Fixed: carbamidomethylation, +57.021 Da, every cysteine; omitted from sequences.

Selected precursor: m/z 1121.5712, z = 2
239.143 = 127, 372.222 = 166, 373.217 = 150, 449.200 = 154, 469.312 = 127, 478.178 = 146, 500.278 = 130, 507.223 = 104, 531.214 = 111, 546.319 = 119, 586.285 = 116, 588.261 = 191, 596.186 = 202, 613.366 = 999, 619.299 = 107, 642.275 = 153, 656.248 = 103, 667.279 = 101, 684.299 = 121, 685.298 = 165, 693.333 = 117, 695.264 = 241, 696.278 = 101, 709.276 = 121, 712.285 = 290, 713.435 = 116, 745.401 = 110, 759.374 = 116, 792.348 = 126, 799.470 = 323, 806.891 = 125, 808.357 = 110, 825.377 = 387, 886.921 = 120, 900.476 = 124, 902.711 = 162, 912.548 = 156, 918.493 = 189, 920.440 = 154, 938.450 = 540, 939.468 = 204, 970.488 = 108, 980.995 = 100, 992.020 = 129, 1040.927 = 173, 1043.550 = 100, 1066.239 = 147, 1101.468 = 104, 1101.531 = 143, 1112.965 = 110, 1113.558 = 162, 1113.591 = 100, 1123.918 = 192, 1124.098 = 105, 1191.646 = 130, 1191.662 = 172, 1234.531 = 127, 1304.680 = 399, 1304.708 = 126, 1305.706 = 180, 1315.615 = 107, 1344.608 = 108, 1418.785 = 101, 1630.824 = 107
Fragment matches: 372.222 (y3 +KPQ) | 500.278 (y4 +Q) | 613.366 (y5 +L) | 799.470 (y7 +SV) | 912.548 (y8 +L) | 1304.680 (y11 +NYD) | 712.285 (b6) | 825.377 (b7 +L) | 938.450 (b8 +L) | 531.214 (b5-H2O) | 695.264 (b6-NH3) | 808.357 (b7-NH3) | 920.440 (b8-H2O) | 684.299 (a6) | 449.200 (int. DGYL) | 469.312 (int. VLQK)
Top candidate: VYNDGYLLNYDLSVLQKPQ
Match confidence: 0.90
Alternatives: -
Modifications: none | Elemental formula: C103H156N24O32 | Theoretical neutral mass: 2241.1317 Da | Share of listed intensity explained: 41% | Bonds covered: 8 of 18 | From protein: Olfactomedin-4 (OLFM4, Q6UX06) | Protein positions: 492-510 | Organism: Homo sapiens | Neutral mass: 2241.128 Da | Cleavage: one end was not made by the enzyme | Residues the ladder does not order: V1-Y6, N9-D11, S13-V14, K17-Q19

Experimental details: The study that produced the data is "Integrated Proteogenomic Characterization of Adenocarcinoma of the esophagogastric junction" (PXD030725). The sample material stems from Homo sapiens. Sample details: material: esophagogastric junction tissue. Proteins were digested with trypsin. MS/MS acquired on autoflex.